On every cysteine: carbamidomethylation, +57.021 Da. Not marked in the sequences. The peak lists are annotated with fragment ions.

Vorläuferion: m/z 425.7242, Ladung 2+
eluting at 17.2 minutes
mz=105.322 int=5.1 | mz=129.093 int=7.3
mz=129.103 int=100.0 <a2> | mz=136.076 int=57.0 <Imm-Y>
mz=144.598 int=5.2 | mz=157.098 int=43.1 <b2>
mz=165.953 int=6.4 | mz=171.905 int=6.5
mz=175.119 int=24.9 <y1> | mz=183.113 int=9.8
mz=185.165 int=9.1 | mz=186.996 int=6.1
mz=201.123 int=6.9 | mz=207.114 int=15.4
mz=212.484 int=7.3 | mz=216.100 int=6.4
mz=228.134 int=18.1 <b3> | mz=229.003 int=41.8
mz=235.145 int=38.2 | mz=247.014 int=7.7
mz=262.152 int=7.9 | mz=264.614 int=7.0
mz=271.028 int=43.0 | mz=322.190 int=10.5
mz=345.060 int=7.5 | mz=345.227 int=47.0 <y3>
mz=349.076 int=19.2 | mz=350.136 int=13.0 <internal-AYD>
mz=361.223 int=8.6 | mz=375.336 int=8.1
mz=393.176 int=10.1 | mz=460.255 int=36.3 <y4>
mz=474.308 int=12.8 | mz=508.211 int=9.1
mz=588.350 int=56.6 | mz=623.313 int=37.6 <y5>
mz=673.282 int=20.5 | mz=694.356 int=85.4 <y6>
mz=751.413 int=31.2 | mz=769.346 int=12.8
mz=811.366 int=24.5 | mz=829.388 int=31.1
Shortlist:
- GVAYDLGR: almost certain
Theoretical neutral mass: 849.4345 Da | Precursor mass error: -0.7 ppm | Matched intensity: 48% | Cleavages seen: 5 of 7 | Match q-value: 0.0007 | Observed mass: 849.434 Da | Residues whose order the peaks leave open: G1-V2, L6-G7

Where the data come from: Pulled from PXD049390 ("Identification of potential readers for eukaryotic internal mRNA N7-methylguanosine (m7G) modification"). The sample material stems from Homo sapiens. Recorded for this sample: strain: HepG2; material: cell lysate; extract: biotinylated RNA probe streptavidin pull-down; fraction: gel band 01. The peptides come from proteins digested with trypsin. Measured on Orbitrap Fusion Lumos.